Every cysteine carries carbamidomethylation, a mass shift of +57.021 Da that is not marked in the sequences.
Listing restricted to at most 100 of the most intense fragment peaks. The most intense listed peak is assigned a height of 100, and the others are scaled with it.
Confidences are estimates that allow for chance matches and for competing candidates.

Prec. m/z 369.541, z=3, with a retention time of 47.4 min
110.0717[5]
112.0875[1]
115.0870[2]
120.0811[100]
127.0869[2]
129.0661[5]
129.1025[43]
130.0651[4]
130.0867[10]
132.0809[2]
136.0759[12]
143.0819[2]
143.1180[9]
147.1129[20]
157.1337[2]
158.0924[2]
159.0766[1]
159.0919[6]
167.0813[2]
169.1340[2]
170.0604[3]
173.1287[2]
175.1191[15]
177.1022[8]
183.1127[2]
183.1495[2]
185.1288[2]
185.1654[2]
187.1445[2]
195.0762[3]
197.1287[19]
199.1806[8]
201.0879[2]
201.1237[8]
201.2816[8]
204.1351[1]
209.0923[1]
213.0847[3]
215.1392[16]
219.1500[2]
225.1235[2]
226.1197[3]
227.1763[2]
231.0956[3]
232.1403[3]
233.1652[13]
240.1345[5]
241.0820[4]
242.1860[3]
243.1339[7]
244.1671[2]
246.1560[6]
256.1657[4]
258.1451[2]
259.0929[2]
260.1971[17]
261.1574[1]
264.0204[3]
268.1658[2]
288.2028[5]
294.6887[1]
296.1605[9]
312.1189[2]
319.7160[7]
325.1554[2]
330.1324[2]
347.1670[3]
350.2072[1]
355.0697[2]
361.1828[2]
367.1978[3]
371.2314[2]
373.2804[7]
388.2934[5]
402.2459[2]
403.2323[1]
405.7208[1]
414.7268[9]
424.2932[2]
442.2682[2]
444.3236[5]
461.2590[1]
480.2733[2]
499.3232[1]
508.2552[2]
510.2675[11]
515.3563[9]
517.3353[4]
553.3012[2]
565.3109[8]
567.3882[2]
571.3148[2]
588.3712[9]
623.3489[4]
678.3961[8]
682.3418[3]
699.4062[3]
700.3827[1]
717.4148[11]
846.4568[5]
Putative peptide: FLEEAEKLK (confidence 99%)
Modifications: none
Chemical formula: C51H83N11O16
Monoisotopic mass: 1105.6019 Da
Share of listed intensity explained: 45%
Backbone bonds with an ion: 8 of 8
Taxon: Tenebrio molitor
Precursor neutral mass: 1105.601 Da
Order not shown by the fragments: none
Fragment matches:
- y1+ +K, 147.11
- y2+ +L, 260.20
- y3+ +K, 388.29
- y4+ +E, 517.34
- y5+ +A, 588.37
- y5++, 294.69
- y6+ +E, 717.41
- y7+ +E, 846.46
- y8++ +L, 480.27
- b2+ +FL, 261.16
- y1-H2O+, 129.10
- y1-NH3+, 130.09
- y2-H2O+, 242.19
- y4-H2O+, 499.32
- y6-H2O+, 699.41
- y6-NH3+, 700.38
- y6-H2O++, 350.21
- y7-H2O++, 414.73
- a2+, 233.17
- int EEA-H2O, 312.12
- int EEA, 330.13
- int EKL, 371.23
- int AEKL, 442.27
- Imm-F, 120.08

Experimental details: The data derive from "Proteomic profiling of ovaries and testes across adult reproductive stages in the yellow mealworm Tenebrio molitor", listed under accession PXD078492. The sample analysed here came from Tenebrio molitor. The study profiles the proteomes of adult yellow mealworm gonads to follow reproductive ageing. Ovaries and testes were taken from one eclosion cohort at 1, 20 and 50 days after eclosion: newly emerged adults, peak oviposition and post-peak. The sample: material: ovary; time: 1 days post-eclosion. Proteolysis: trypsin. Fragmentation: HCD; instrument: Q Exactive HF.